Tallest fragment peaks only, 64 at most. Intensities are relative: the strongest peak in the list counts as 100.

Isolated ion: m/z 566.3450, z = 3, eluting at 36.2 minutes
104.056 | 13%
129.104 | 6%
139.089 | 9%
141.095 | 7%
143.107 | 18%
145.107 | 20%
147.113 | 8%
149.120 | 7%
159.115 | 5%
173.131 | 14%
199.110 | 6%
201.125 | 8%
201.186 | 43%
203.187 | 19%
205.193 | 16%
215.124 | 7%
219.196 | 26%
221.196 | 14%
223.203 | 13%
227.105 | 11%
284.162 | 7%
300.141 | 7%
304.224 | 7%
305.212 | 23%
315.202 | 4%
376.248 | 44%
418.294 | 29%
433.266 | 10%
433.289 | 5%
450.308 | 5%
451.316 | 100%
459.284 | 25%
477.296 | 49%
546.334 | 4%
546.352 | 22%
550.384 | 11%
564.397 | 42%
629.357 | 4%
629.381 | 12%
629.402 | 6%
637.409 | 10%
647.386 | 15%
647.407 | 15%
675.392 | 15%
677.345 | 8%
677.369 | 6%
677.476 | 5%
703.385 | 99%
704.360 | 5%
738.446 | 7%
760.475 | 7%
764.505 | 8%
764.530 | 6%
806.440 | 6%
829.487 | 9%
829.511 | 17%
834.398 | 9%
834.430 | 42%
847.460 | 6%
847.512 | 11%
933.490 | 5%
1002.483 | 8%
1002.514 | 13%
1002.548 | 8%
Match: [+304.2054]-ATPEMVSLLK[+304.2054] (0.90)
Modified residues: an iTRAQ 8-plex tag on the N-terminus and an iTRAQ 8-plex tag on K10; Error: +4.5 ppm; Intensity explained: 48%; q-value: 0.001; Source protein: Glutaryl-CoA dehydrogenase, mitochondrial (GCDH, A0ABI8ARR6); Protein positions: 362-371; Organism: Felis catus
Peak identities: {"451.32": "y1", "564.40": "y2", "677.48": "y3", "764.53": "y4", "376.25": "b1", "477.30": "b2", "703.39": "b4", "834.43": "b5", "933.49": "b6", "459.28": "b2-H2O", "1002.51": "b7-H2O", "546.35": "a3", "675.39": "a4", "305.21": "intact tag"}

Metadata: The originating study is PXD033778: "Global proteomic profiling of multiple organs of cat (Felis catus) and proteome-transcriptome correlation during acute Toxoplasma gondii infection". The origin of the sample is Felis catus. Sample details: time: 7 days post-infection. The digestion used trypsin. Instrument of acquisition: TripleTOF 5600.